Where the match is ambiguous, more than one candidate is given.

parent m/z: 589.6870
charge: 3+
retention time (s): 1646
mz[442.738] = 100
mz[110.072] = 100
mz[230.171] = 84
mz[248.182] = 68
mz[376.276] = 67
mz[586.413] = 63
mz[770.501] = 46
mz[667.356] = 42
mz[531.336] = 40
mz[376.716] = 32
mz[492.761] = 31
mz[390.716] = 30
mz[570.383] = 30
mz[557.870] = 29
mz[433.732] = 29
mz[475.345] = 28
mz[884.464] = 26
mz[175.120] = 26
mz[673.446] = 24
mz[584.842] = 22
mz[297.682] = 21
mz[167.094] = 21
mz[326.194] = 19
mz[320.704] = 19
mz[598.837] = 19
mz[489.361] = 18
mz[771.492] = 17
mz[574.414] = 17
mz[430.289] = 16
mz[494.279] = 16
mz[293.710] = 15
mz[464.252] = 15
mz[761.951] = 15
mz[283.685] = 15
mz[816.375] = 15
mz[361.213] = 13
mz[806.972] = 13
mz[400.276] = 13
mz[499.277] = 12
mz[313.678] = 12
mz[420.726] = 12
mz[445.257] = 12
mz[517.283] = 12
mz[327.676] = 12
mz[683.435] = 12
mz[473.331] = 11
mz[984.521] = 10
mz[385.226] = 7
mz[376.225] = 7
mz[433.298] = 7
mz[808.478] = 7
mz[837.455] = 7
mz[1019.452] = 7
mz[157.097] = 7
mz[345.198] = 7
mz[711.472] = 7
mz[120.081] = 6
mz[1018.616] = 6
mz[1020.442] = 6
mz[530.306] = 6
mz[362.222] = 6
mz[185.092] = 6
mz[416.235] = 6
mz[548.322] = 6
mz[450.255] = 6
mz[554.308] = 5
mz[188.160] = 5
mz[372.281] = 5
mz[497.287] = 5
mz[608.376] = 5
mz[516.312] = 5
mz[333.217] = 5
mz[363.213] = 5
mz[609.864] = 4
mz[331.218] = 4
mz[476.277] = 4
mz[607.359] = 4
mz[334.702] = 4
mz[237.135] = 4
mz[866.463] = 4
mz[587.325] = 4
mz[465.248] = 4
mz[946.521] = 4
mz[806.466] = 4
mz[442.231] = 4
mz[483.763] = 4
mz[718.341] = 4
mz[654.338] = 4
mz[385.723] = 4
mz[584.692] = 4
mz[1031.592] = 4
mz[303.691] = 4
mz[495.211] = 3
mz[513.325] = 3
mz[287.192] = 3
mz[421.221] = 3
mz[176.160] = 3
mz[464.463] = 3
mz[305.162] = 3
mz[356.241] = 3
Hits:
#1 (+229.16)-TVTHTDLPSPLK(+229.16) | 99%
Modifications: a TMT 6/10/11-plex tag on the N-terminus and a TMT 6/10/11-plex tag on K12 | Chemical formula: C74[13C]8H137N17[15N]2O23 | Error: +2.7 ppm | Explained intensity: 43% | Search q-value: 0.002 | Measured neutral mass: 1766.039 Da | Residues the ladder does not order: none
Assigned peaks:
- 110.07: immonium H
- 230.17: cleaved tag
- 293.71: y3^2
- 331.22: b1
- 334.70: b4^2
- 376.23: b5-18^2
- 376.28: y1
- 385.23: b5^2
- 430.29: b2
- 433.73: b6-18^2
- 442.74: b6^2
- 489.36: y2
- 499.28: b7^2
- 513.33: b3-18
- 531.34: b3
- 586.41: y3
- 609.86: y9-18^2
- 673.45: y4
- 770.50: y5
- 866.46: b6-18
- 884.46: b6

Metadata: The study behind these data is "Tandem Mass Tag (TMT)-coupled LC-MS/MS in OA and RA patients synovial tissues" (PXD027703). Sample origin: Homo sapiens. The proteins had been digested by trypsin. For these measurements the instrument was Q Exactive and fragmentation was done by HCD.